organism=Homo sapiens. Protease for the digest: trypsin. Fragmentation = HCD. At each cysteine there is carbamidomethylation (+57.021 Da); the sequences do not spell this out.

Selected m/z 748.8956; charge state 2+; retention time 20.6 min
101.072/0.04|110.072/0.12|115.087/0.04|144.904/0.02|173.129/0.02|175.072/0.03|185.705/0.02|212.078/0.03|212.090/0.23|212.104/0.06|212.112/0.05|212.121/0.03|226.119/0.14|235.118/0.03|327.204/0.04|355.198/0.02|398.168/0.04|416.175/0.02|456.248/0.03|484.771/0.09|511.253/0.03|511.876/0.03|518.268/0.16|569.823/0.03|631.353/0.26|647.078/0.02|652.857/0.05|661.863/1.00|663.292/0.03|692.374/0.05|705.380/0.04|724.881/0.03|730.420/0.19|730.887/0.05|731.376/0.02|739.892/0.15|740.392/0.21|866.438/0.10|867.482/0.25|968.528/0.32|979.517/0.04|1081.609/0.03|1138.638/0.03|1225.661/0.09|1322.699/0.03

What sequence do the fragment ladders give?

Precursor: m/z 748.8956; charge: 2+; neutral mass: 1495.777 Da.

y ladder, read from the C-terminal end, beginning with water plus a proton (19.018):
y(n) 518.268: +499.250 = an unassigned stretch
y(n) 631.353: +113.085 = L/I
y(n) 730.420: +99.067 = V
y(n) 867.482: +137.062 = H
y(n) 968.528: +101.046 = T
y(n) 1081.609: +113.081 = L/I
y(n) 1138.638: +57.029 = G
y(n) 1225.661: +87.023 = S
Last y -> MH+ (whole peptide): 271.12 = maybe D + R; order not shown

b fragments, read from the N-terminus, starting with one proton (1.007):
b2 175.072: +174.065 = a mass that would fit S + S
b(n) 416.175: +241.103 = an unassigned stretch
b(n) 866.438: +450.263 = an unassigned stretch
b(n) 979.517: +113.079 = L/I
The whole peptide (MH+ - H2O) lies 499.26 above the last b ion, matching an unassigned stretch

b 175.072 plus y 1225.661 differs from the neutral mass plus two protons by 97.06 = P

These steps get as far as [174.065]PSGLTHVL[499.250], leaving the gaps open. L is written for L/I.

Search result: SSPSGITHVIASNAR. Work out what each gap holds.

The gap of 174.065 is SS, calculated 174.064.
The gap of 499.250 is ASNAR, calculated 499.250.
Calculated mass 1495.774 Da; observed 1495.777 Da.

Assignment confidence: near certain, 99%
Labelled peaks:
m/z 661.86: y13++
m/z 968.53: y9
m/z 631.35: y6
m/z 867.48: y8
m/z 740.39: precursor-H2O++ isotope
m/z 730.42: y7
m/z 518.27: y5
m/z 739.89: precursor-H2O++
m/z 110.07: imm. H
m/z 866.44: b9
m/z 484.77: y9++
m/z 1225.66: y12
m/z 652.86: y13-H2O++
m/z 979.52: b10
m/z 705.38: y14++
m/z 398.17: b5-H2O
m/z 1081.61: y10
m/z 569.82: y11++
m/z 175.07: b2
m/z 1138.64: y11
m/z 456.25: int. PSGIT
m/z 511.25: b6-H2O
m/z 355.20: int. PSGI
m/z 416.18: b5